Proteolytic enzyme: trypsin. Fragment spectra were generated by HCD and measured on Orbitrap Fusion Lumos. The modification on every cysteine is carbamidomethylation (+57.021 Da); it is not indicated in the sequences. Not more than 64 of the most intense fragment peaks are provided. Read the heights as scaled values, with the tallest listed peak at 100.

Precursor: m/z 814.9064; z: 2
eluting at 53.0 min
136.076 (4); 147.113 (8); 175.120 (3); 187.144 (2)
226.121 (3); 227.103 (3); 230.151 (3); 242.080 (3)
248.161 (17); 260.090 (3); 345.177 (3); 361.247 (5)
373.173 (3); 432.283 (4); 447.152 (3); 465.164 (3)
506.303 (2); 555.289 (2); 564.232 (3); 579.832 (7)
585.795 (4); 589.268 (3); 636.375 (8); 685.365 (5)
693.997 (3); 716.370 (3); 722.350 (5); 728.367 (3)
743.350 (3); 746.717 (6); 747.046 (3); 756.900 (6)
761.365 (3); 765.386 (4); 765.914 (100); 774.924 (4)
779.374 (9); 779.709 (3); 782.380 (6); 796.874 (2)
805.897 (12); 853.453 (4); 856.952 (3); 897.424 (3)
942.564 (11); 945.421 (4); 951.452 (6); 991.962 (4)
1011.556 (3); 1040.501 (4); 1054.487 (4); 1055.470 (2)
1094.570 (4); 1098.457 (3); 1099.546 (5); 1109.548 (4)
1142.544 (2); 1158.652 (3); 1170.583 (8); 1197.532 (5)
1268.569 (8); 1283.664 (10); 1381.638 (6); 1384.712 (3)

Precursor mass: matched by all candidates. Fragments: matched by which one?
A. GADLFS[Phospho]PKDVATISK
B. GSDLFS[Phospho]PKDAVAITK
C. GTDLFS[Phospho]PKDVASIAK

The answer is B. The matched b and y ions number 1 for A, 14 for B and 1 for C.

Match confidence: almost certain
Peak identities: {"147.113": "y1", "230.151": "y2-H2O", "242.080": "b3-H2O", "248.161": "y2", "260.090": "b3", "345.177": "a4", "361.247": "y3", "373.173": "b4", "432.283": "y4", "506.303": "y10-H3PO4^2", "555.289": "y10^2", "579.832": "y11-H3PO4^2", "585.795": "b12-H3PO4^2", "589.268": "b6-H3PO4", "636.375": "y12-H3PO4^2", "685.365": "y12^2", "765.914": "precursor-H3PO4^2", "805.897": "precursor-H2O^2", "942.564": "y9", "1098.457": "b10", "1099.546": "b11-H3PO4", "1109.548": "y10", "1158.652": "y11-H3PO4", "1170.583": "b12-H3PO4", "1197.532": "b11", "1268.569": "b12", "1283.664": "b13-H3PO4", "1381.638": "b13", "1384.712": "b14-H3PO4"}